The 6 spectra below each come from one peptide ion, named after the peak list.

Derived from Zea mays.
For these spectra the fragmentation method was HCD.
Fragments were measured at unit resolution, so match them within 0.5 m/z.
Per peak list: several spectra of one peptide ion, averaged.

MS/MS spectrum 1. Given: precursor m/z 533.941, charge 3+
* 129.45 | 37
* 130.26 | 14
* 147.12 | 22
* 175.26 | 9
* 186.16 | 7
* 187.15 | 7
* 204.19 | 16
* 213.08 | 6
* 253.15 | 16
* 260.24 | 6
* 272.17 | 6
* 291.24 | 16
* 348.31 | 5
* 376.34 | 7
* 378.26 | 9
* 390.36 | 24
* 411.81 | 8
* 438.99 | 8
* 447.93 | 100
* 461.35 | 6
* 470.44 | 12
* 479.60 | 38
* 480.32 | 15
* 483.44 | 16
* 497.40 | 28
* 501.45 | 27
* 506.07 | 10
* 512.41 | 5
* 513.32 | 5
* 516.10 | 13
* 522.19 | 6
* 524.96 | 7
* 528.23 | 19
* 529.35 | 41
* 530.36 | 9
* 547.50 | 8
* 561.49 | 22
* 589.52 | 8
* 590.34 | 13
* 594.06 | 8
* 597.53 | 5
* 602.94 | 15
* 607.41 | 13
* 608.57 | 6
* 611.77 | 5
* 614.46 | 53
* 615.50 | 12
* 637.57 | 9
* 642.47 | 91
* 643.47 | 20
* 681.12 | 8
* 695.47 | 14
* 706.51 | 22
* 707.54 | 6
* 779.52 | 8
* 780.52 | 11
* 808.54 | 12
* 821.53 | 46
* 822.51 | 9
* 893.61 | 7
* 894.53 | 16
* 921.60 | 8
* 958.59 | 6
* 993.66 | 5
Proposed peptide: RDLSGIHDVQTSSGK [0.99]
Chemical formula: C65H110N22O25
Peak labels:
* 129.45 | 37 <unassigned>
* 130.26 | 14 <unassigned>
* 147.12 | 22 <y1+>
* 175.26 | 9 <unassigned>
* 186.16 | 7 <y2-H2O+>
* 187.15 | 7 <y2-NH3+>
* 204.19 | 16 <y2+>
* 213.08 | 6 <unassigned>
* 253.15 | 16 <unassigned>
* 260.24 | 6 <unassigned>
* 272.17 | 6 <b2+>
* 291.24 | 16 <y3+>
* 348.31 | 5 <unassigned>
* 376.34 | 7 <unassigned>
* 378.26 | 9 <y4+>
* 390.36 | 24 <b7++>
* 411.81 | 8 <unassigned>
* 438.99 | 8 <b8-H2O++>
* 447.93 | 100 <b8++>
* 461.35 | 6 <y5-H2O+>
* 470.44 | 12 <unassigned>
* 479.60 | 38 <unassigned>
* 480.32 | 15 <unassigned>
* 483.44 | 16 <unassigned>
* 497.40 | 28 <b9++>
* 501.45 | 27 <unassigned>
* 506.07 | 10 <unassigned>
* 512.41 | 5 <b5-NH3+>
* 513.32 | 5 <unassigned>
* 516.10 | 13 <unassigned>
* 522.19 | 6 <unassigned>
* 524.96 | 7 <unassigned>
* 528.23 | 19 <p-H2O+++>
* 529.35 | 41 <b5+>
* 530.36 | 9 <b5+ isotope>
* 547.50 | 8 <unassigned>
* 561.49 | 22 <b10++>
* 589.52 | 8 <unassigned>
* 590.34 | 13 <y6-NH3+>
* 594.06 | 8 <unassigned>
* 597.53 | 5 <unassigned>
* 602.94 | 15 <b11-H2O++>
* 607.41 | 13 <y6+>
* 608.57 | 6 <unassigned>
* 611.77 | 5 <unassigned>
* 614.46 | 53 <a6+>
* 615.50 | 12 <unassigned>
* 637.57 | 9 <unassigned>
* 642.47 | 91 <b6+>
* 643.47 | 20 <b6+ isotope>
* 681.12 | 8 <unassigned>
* 695.47 | 14 <unassigned>
* 706.51 | 22 <y7+>
* 707.54 | 6 <y7+ isotope>
* 779.52 | 8 <b7+>
* 780.52 | 11 <unassigned>
* 808.54 | 12 <unassigned>
* 821.53 | 46 <y8+>
* 822.51 | 9 <y8+ isotope>
* 893.61 | 7 <unassigned>
* 894.53 | 16 <b8+>
* 921.60 | 8 <unassigned>
* 958.59 | 6 <y9+>
* 993.66 | 5 <b9+>

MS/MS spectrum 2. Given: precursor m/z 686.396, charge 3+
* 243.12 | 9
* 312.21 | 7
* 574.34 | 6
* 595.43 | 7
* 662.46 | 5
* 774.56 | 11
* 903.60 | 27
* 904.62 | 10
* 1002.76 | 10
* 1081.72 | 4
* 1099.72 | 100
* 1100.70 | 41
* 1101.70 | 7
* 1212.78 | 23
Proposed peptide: LTTTETVVLPVELSELGKK [0.90]
Chemical formula: C92H161N21O31
Peak labels:
* 243.12 | 9 <unassigned>
* 312.21 | 7 <unassigned>
* 574.34 | 6 <y5+>
* 595.43 | 7 <unassigned>
* 662.46 | 5 <unassigned>
* 774.56 | 11 <y7+>
* 903.60 | 27 <y8+>
* 904.62 | 10 <y8+ isotope>
* 1002.76 | 10 <y9+>
* 1081.72 | 4 <y10-H2O+>
* 1099.72 | 100 <y10+>
* 1100.70 | 41 <y10+ isotope>
* 1101.70 | 7 <unassigned>
* 1212.78 | 23 <y11+>

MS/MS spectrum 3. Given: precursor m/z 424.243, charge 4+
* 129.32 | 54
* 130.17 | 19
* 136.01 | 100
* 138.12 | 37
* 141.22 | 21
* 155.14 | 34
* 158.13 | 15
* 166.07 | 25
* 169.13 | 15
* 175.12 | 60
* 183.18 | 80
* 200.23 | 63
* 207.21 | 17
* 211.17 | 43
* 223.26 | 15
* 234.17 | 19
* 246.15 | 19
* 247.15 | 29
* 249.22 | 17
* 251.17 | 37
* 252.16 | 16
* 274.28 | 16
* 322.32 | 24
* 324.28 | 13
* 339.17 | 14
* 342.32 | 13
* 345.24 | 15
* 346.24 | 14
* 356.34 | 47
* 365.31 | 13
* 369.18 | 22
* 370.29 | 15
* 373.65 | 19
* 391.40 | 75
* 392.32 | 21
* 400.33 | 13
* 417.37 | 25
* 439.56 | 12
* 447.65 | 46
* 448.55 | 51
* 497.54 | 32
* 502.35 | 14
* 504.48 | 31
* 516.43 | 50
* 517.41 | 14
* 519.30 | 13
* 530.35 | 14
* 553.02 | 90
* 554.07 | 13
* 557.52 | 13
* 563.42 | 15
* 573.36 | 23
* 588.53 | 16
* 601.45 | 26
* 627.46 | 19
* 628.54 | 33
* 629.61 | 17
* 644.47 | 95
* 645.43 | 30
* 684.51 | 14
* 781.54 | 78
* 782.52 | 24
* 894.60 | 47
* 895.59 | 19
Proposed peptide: NLQYAPILHQVNKR [0.99]
Chemical formula: C76H124N24O20
Peak labels:
* 129.32 | 54 <unassigned>
* 130.17 | 19 <unassigned>
* 136.01 | 100 <imm(Y)>
* 138.12 | 37 <unassigned>
* 141.22 | 21 <unassigned>
* 155.14 | 34 <unassigned>
* 158.13 | 15 <y1-NH3+>
* 166.07 | 25 <unassigned>
* 169.13 | 15 <unassigned>
* 175.12 | 60 <y1+>
* 183.18 | 80 <unassigned>
* 200.23 | 63 <a2+>
* 207.21 | 17 <unassigned>
* 211.17 | 43 <b2-NH3+>
* 223.26 | 15 <unassigned>
* 234.17 | 19 <unassigned>
* 246.15 | 19 <unassigned>
* 247.15 | 29 <unassigned>
* 249.22 | 17 <unassigned>
* 251.17 | 37 <unassigned>
* 252.16 | 16 <unassigned>
* 274.28 | 16 <unassigned>
* 322.32 | 24 <unassigned>
* 324.28 | 13 <unassigned>
* 339.17 | 14 <unassigned>
* 342.32 | 13 <unassigned>
* 345.24 | 15 <unassigned>
* 346.24 | 14 <unassigned>
* 356.34 | 47 <b3+>
* 365.31 | 13 <unassigned>
* 369.18 | 22 <unassigned>
* 370.29 | 15 <unassigned>
* 373.65 | 19 <unassigned>
* 391.40 | 75 <y6++>
* 392.32 | 21 <unassigned>
* 400.33 | 13 <y3-NH3+>
* 417.37 | 25 <y3+>
* 439.56 | 12 <unassigned>
* 447.65 | 46 <unassigned>
* 448.55 | 51 <unassigned>
* 497.54 | 32 <unassigned>
* 502.35 | 14 <b4-NH3+>
* 504.48 | 31 <y8++>
* 516.43 | 50 <y4+>
* 517.41 | 14 <y4+ isotope>
* 519.30 | 13 <b4+>
* 530.35 | 14 <unassigned>
* 553.02 | 90 <y9++>
* 554.07 | 13 <unassigned>
* 557.52 | 13 <unassigned>
* 563.42 | 15 <unassigned>
* 573.36 | 23 <b5-NH3+>
* 588.53 | 16 <y10++>
* 601.45 | 26 <unassigned>
* 627.46 | 19 <y5-NH3+>
* 628.54 | 33 <unassigned>
* 629.61 | 17 <unassigned>
* 644.47 | 95 <y5+>
* 645.43 | 30 <y5+ isotope>
* 684.51 | 14 <unassigned>
* 781.54 | 78 <y6+>
* 782.52 | 24 <y6+ isotope>
* 894.60 | 47 <y7+>
* 895.59 | 19 <unassigned>

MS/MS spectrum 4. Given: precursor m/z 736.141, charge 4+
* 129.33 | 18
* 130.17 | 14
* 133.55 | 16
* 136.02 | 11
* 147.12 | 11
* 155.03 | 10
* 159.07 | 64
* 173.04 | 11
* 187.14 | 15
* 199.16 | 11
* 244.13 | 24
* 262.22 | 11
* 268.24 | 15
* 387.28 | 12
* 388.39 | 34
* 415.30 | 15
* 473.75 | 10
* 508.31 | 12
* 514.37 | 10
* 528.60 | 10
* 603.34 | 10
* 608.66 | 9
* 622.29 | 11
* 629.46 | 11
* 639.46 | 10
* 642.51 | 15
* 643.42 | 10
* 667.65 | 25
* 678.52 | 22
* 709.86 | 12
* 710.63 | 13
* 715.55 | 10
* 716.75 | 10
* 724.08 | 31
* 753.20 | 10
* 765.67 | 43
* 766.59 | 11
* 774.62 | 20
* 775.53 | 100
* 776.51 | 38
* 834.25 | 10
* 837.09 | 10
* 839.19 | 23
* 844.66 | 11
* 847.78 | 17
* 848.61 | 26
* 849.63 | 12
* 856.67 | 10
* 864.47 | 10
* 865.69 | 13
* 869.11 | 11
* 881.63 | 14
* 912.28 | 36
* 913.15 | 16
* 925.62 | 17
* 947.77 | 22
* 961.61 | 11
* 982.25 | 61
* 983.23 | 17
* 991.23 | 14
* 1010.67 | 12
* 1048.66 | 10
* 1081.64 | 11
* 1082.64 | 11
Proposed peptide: MLLTYLLPHHNITFQASWPGLFVDK [0.99]
Chemical formula: C141H209N33O34S
Peak labels:
* 129.33 | 18 <unassigned>
* 130.17 | 14 <unassigned>
* 133.55 | 16 <unassigned>
* 136.02 | 11 <imm(Y)>
* 147.12 | 11 <y1+>
* 155.03 | 10 <unassigned>
* 159.07 | 64 <imm(W)>
* 173.04 | 11 <unassigned>
* 187.14 | 15 <unassigned>
* 199.16 | 11 <unassigned>
* 244.13 | 24 <y2-H2O+>
* 262.22 | 11 <y2+>
* 268.24 | 15 <unassigned>
* 387.28 | 12 <unassigned>
* 388.39 | 34 <y7++>
* 415.30 | 15 <unassigned>
* 473.75 | 10 <unassigned>
* 508.31 | 12 <y4+>
* 514.37 | 10 <unassigned>
* 528.60 | 10 <unassigned>
* 603.34 | 10 <unassigned>
* 608.66 | 9 <unassigned>
* 622.29 | 11 <b5+>
* 629.46 | 11 <unassigned>
* 639.46 | 10 <unassigned>
* 642.51 | 15 <unassigned>
* 643.42 | 10 <unassigned>
* 667.65 | 25 <b11++>
* 678.52 | 22 <y6+>
* 709.86 | 12 <unassigned>
* 710.63 | 13 <unassigned>
* 715.55 | 10 <unassigned>
* 716.75 | 10 <unassigned>
* 724.08 | 31 <b12++>
* 753.20 | 10 <unassigned>
* 765.67 | 43 <b13-H2O++>
* 766.59 | 11 <unassigned>
* 774.62 | 20 <b13++ or b20+++>
* 775.53 | 100 <y7+>
* 776.51 | 38 <y7+ isotope>
* 834.25 | 10 <unassigned>
* 837.09 | 10 <unassigned>
* 839.19 | 23 <b14-H2O++>
* 844.66 | 11 <unassigned>
* 847.78 | 17 <unassigned>
* 848.61 | 26 <b7+>
* 849.63 | 12 <b7+ isotope>
* 856.67 | 10 <unassigned>
* 864.47 | 10 <unassigned>
* 865.69 | 13 <unassigned>
* 869.11 | 11 <unassigned>
* 881.63 | 14 <unassigned>
* 912.28 | 36 <b15++>
* 913.15 | 16 <unassigned>
* 925.62 | 17 <unassigned>
* 947.77 | 22 <b16++>
* 961.61 | 11 <y8+>
* 982.25 | 61 <b17-H2O++>
* 983.23 | 17 <unassigned>
* 991.23 | 14 <b17++>
* 1010.67 | 12 <unassigned>
* 1048.66 | 10 <y9+>
* 1081.64 | 11 <unassigned>
* 1082.64 | 11 <b9+>

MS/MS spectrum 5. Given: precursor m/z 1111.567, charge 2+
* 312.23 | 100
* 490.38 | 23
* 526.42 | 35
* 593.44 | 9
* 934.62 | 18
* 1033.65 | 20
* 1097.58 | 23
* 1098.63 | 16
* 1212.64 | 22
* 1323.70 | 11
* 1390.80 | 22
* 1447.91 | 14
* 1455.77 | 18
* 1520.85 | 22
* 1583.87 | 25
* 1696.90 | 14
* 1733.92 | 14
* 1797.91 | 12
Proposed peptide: PITLTIENQDYM[Oxidation]GDIEILK [0.90]
Chemical formula: C98H160N22O34S
Peak labels:
* 312.23 | 100 <b3+>
* 490.38 | 23 <unassigned>
* 526.42 | 35 <b5+>
* 593.44 | 9 <unassigned>
* 934.62 | 18 <y8+>
* 1033.65 | 20 <unassigned>
* 1097.58 | 23 <y9+>
* 1098.63 | 16 <y9+ isotope>
* 1212.64 | 22 <y10+>
* 1323.70 | 11 <y11-NH3+>
* 1390.80 | 22 <unassigned>
* 1447.91 | 14 <unassigned>
* 1455.77 | 18 <unassigned>
* 1520.85 | 22 <unassigned>
* 1583.87 | 25 <y13+>
* 1696.90 | 14 <y14+>
* 1733.92 | 14 <unassigned>
* 1797.91 | 12 <y15+>

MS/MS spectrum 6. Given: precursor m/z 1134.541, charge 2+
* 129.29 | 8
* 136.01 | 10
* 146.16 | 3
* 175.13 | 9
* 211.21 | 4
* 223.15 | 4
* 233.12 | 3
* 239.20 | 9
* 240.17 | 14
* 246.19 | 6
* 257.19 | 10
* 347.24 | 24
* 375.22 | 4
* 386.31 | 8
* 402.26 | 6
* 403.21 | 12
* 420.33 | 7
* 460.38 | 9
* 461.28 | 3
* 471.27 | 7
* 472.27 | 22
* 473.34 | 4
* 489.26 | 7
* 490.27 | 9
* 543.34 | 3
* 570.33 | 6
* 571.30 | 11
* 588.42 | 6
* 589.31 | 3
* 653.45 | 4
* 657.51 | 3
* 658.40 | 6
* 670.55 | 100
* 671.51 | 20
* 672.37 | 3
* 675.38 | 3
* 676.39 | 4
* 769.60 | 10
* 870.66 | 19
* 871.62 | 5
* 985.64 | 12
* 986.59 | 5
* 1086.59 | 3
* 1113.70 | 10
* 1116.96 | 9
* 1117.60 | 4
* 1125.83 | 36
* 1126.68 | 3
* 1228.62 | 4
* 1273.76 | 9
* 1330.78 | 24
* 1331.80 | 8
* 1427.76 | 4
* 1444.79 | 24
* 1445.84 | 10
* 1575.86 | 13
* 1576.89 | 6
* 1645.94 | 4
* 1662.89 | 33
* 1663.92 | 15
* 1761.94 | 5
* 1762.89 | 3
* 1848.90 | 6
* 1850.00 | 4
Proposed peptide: QQYSVSMNGC[Carbamidomethyl]QDTVPLITAR [0.99]
Chemical formula: C94H154N28O33S2
Peak labels:
* 129.29 | 8 <unassigned>
* 136.01 | 10 <imm(Y)>
* 146.16 | 3 <unassigned>
* 175.13 | 9 <y1+>
* 211.21 | 4 <unassigned>
* 223.15 | 4 <unassigned>
* 233.12 | 3 <unassigned>
* 239.20 | 9 <b2-H2O+>
* 240.17 | 14 <b2-NH3+>
* 246.19 | 6 <y2+>
* 257.19 | 10 <b2+>
* 347.24 | 24 <y3+>
* 375.22 | 4 <unassigned>
* 386.31 | 8 <unassigned>
* 402.26 | 6 <b3-H2O+>
* 403.21 | 12 <b3-NH3+>
* 420.33 | 7 <b3+>
* 460.38 | 9 <y4+>
* 461.28 | 3 <y4+ isotope>
* 471.27 | 7 <unassigned>
* 472.27 | 22 <unassigned>
* 473.34 | 4 <unassigned>
* 489.26 | 7 <b4-H2O+>
* 490.27 | 9 <b4-NH3+>
* 543.34 | 3 <unassigned>
* 570.33 | 6 <unassigned>
* 571.30 | 11 <unassigned>
* 588.42 | 6 <b5-H2O+>
* 589.31 | 3 <unassigned>
* 653.45 | 4 <y6-NH3+>
* 657.51 | 3 <unassigned>
* 658.40 | 6 <unassigned>
* 670.55 | 100 <y6+>
* 671.51 | 20 <y6+ isotope>
* 672.37 | 3 <unassigned>
* 675.38 | 3 <b6-H2O+>
* 676.39 | 4 <b6-NH3+>
* 769.60 | 10 <y7+>
* 870.66 | 19 <y8+>
* 871.62 | 5 <y8+ isotope>
* 985.64 | 12 <y9+>
* 986.59 | 5 <y9+ isotope>
* 1086.59 | 3 <unassigned>
* 1113.70 | 10 <y10+>
* 1116.96 | 9 <unassigned>
* 1117.60 | 4 <unassigned>
* 1125.83 | 36 <p-H2O++>
* 1126.68 | 3 <unassigned>
* 1228.62 | 4 <unassigned>
* 1273.76 | 9 <y11+>
* 1330.78 | 24 <y12+>
* 1331.80 | 8 <y12+ isotope>
* 1427.76 | 4 <y13-NH3+>
* 1444.79 | 24 <y13+>
* 1445.84 | 10 <y13+ isotope>
* 1575.86 | 13 <y14+>
* 1576.89 | 6 <y14+ isotope>
* 1645.94 | 4 <y15-NH3+>
* 1662.89 | 33 <y15+>
* 1663.92 | 15 <y15+ isotope>
* 1761.94 | 5 <y16+>
* 1762.89 | 3 <y16+ isotope>
* 1848.90 | 6 <y17+>
* 1850.00 | 4 <y17+ isotope>